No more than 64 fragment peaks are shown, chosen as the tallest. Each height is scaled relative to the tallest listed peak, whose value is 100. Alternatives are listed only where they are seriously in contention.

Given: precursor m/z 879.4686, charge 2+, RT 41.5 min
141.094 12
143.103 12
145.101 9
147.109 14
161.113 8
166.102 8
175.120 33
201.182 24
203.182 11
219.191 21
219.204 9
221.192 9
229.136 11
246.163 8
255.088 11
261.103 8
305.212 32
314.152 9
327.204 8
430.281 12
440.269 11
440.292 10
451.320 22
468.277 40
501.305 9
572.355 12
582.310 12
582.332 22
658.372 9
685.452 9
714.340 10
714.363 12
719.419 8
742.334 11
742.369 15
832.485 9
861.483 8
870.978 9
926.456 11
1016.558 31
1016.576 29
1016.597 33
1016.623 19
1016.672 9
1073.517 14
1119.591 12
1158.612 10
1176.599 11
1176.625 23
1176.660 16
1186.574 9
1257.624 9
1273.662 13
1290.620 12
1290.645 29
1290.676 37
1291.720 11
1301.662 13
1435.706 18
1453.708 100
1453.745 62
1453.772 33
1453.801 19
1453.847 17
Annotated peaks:
175.12 → y1 +R
430.28 → y4 +ALA
501.31 → y5 +A
572.36 → y6 +A
1016.60 → y10
1176.63 → y11 +C[Carbamidomethyl]
1290.68 → y12 +N
468.28 → b1 +[iTRAQ8plex]-Y
582.31 → b2 +N
1073.52 → b6
1186.57 → b7 +L
1257.62 → b8 +A
1158.61 → y11-H2O
714.36 → a3
327.20 → int(LAAA)
305.21 → tag ion
Assignment: [iTRAQ8plex]-YNC[Carbamidomethyl]PSFLAAALAR (confidence 99%)
Modified residues: an iTRAQ 8-plex tag on the N-terminus and carbamidomethylation on C3
Theoretical neutral mass: 1756.9237 Da
Precursor error: -0.6 ppm
Intensity explained: 28%
Bond coverage: 8 of 12
From protein: PPM-type phosphatase domain-containing protein (PPM1E, A0ABI7ZJ99)
Organism: Felis catus

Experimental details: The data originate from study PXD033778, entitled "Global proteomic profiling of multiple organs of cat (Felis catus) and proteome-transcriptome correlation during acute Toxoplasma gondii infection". This one is from Felis catus. The sample: time: 7 days post-infection. Digestion of the proteins employed trypsin. The instrument in this experiment was TripleTOF 5600.